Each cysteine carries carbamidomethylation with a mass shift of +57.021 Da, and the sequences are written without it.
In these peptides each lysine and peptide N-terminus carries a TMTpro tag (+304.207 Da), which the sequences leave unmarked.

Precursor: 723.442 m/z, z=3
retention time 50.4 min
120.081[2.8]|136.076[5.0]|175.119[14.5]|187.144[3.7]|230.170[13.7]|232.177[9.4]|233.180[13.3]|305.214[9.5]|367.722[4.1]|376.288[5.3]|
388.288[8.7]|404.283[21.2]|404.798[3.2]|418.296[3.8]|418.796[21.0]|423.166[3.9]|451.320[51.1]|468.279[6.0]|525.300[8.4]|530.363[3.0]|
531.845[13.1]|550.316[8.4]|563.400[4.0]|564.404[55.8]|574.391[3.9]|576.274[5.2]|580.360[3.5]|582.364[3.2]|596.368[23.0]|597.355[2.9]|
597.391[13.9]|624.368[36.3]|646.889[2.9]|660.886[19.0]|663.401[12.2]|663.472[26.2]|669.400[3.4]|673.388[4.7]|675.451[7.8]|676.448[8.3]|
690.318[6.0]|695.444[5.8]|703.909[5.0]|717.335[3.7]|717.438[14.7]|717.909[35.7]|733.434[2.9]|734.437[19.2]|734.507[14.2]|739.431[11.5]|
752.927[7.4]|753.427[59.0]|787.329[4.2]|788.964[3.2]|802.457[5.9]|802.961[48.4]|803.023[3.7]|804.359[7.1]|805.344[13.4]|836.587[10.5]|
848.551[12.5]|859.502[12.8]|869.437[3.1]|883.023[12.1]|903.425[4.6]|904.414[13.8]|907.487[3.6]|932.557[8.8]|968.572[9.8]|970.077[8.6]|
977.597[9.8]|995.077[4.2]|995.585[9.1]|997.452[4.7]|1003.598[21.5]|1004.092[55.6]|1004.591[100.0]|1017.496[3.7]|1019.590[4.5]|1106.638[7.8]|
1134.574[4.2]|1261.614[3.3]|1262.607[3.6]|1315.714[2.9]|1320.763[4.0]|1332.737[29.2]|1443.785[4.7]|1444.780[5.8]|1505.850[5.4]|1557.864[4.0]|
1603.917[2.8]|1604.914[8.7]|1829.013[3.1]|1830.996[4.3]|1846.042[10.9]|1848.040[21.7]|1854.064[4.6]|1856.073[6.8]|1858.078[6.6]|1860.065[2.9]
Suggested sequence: VKPEEENAVLK [99%]
Mods: only the fixed ones; Calculated mass: 2167.3034 Da; Cleavages seen: 9 of 10; Neutral mass: 2167.304 Da; Residues whose order the peaks leave open: P3-E4
Peak annotations:
cleaved tag	305.214
a1	376.288
b1	404.283
b2^2	418.796
y1	451.320
int(KP)	530.363
b4^2	531.845
y2	564.404
b5^2	596.368
b6^2	660.886
y3	663.472
parent-18^3	717.438
b7^2	717.909
y4	734.507
b8^2	753.427
b9^2	802.961
b2	836.587
y5	848.551
b10^2	859.502
y10^2	883.023
y6	977.597
y7	1106.638
y9-17	1315.714
b6	1320.763
y9	1332.737
b8	1505.850
b9	1604.914

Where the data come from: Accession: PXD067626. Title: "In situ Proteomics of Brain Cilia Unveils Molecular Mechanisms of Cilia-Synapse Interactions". Species of origin: Mus musculus. Recorded for this sample: extract: streptavidin-enriched biotinylated proteins; fraction: fraction 5. Digest: trypsin. Fragmentation used: HCD.